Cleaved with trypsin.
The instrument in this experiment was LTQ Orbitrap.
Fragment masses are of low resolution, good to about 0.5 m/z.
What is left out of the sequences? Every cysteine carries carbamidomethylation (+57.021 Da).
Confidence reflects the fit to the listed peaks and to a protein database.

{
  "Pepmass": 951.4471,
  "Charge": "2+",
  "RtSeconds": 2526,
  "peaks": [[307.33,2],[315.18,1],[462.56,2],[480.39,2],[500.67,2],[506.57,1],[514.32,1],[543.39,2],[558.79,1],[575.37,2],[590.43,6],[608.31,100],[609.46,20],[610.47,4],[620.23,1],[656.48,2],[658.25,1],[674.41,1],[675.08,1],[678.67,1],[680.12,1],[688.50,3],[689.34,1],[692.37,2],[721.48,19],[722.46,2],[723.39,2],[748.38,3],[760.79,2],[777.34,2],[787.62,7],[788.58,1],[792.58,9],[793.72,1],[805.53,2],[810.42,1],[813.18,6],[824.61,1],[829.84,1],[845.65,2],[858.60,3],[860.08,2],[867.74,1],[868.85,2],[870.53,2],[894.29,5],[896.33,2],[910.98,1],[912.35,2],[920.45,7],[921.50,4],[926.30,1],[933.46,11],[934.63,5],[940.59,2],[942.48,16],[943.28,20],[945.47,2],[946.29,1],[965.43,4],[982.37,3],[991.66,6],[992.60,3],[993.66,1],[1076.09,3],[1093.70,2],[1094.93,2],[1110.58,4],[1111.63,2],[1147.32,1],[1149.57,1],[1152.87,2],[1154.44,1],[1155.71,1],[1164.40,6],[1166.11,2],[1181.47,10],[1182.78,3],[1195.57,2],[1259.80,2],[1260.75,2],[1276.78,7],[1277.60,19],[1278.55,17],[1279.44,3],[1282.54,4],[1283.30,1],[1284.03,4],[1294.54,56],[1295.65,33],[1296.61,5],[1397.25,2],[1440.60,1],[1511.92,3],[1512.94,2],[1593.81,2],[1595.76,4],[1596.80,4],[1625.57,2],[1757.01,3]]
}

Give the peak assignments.
y2 at 307.33; y5-H2O at 590.43; y5 at 608.31; y5 M+1 at 609.46; y6 at 721.48; y6 M+1 at 722.46; b6 at 748.38; y7 at 792.58; y7 M+1 at 793.72; y14^2+ at 813.18; b7-NH3 at 894.29; y8 at 920.45; y8 M+1 at 921.50; parent-H2O^2+ at 942.48; b8-NH3 at 965.43; b8 at 982.37; y9 at 991.66; y9 M+1 at 992.60; b9-NH3 at 1093.70; b9 at 1110.58; b9 M+1 at 1111.63; b10-NH3 at 1164.40; b10 at 1181.47; b11-H2O at 1276.78; b11-NH3 at 1277.60; b11-NH3 M+1 at 1278.55; y11 at 1282.54; b11 at 1294.54; b11 M+1 at 1295.65; y13 at 1511.92; y13 M+1 at 1512.94; b14 at 1595.76; b14 M+1 at 1596.80

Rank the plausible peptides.
* YNINDQYAQALPGFCK (very strong)

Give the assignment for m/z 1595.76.
The peak at m/z 1595.76 is the ion b14, which here means the first 14 residues (YNINDQYAQALPGF), charge 1+.

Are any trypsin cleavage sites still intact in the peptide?
No, none.